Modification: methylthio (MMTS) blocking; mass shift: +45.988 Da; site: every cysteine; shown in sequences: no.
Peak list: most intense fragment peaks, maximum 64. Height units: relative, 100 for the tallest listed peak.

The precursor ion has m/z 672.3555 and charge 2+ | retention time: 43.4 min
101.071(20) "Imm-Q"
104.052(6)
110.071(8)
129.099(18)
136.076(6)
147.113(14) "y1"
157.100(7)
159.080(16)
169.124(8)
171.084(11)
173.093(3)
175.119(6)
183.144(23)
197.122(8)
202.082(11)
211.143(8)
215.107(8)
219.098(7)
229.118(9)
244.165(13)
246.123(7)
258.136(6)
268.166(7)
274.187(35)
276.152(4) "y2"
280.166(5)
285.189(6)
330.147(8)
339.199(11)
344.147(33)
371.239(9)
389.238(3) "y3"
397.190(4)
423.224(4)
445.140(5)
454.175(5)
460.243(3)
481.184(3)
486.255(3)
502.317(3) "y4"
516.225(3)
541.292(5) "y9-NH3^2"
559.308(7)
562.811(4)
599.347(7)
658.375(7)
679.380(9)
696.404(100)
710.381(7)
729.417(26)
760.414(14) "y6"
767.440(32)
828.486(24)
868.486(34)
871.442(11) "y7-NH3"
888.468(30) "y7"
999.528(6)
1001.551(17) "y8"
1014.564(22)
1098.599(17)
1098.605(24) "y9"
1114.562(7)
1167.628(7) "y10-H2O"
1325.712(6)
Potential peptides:
1. TGSPIQEELLEK | 99%
Monoisotopic mass: 1342.6980 Da
Precursor error: -1.2 ppm
Cleavages seen: 8 of 11
Protein match: Thimet oligopeptidase (Thop1, A0AAD8CK56)
Residues whose order the peaks leave open: T1-S3

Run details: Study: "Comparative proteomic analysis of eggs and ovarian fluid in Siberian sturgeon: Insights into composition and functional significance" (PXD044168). The sample material stems from Acipenser baerii. The proteins were cleaved with trypsin. Note that the instrument was Orbitrap Exploris 480.